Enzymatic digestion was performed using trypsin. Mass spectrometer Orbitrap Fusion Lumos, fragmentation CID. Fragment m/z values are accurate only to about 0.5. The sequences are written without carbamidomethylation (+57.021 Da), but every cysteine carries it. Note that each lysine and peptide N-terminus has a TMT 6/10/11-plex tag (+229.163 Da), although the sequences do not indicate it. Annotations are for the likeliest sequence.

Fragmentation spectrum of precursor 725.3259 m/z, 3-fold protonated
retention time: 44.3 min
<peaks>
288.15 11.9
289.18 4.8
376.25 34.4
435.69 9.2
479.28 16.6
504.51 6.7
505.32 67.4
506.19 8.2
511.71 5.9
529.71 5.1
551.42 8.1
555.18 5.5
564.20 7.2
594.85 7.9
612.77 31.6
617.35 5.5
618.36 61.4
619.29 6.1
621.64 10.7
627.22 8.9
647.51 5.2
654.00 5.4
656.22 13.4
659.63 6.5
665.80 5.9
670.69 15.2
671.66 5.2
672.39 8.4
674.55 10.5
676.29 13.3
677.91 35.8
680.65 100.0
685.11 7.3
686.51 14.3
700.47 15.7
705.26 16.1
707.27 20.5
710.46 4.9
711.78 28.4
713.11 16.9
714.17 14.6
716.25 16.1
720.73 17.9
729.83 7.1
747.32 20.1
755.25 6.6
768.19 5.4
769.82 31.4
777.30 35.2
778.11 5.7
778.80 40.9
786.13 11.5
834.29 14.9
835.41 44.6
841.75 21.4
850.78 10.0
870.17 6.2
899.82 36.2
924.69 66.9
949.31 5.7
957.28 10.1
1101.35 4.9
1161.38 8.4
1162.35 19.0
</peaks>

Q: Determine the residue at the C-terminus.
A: K, lysine.

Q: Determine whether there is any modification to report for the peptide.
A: Yes, it bears phosphorylation on S8.

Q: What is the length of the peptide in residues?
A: 14 residues long.

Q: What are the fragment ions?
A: 376.25 is y1 | 505.32 is y2 | 618.36 is y3 | 747.32 is y4 | 710.46 is y10++ | 755.25 is b4 | 435.69 is b5++ | 957.28 is b6 | 479.28 is b6++ | 529.71 is b7++ | 670.69 is b9++ | 778.80 is b11++ | 835.41 is b12++ | 899.82 is b13++ | 564.20 is b8-H3PO4++ | 621.64 is b9-H3PO4++ | 705.26 is b10-H2O++ | 729.83 is b11-H3PO4++ | 769.82 is b11-H2O++ | 850.78 is b13-H3PO4++ | 506.19 is y2 isotope | 619.29 is y3 isotope

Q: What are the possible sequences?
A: SHWDDSTS[+79.9663]DSELEK
Est. probability: 90%
Not ruled out: SHWDDST[+79.9663]SDSELEK - 10%

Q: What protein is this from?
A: Microtubule-associated protein 1A (MAP1A, P78559), residues 2099 to 2112.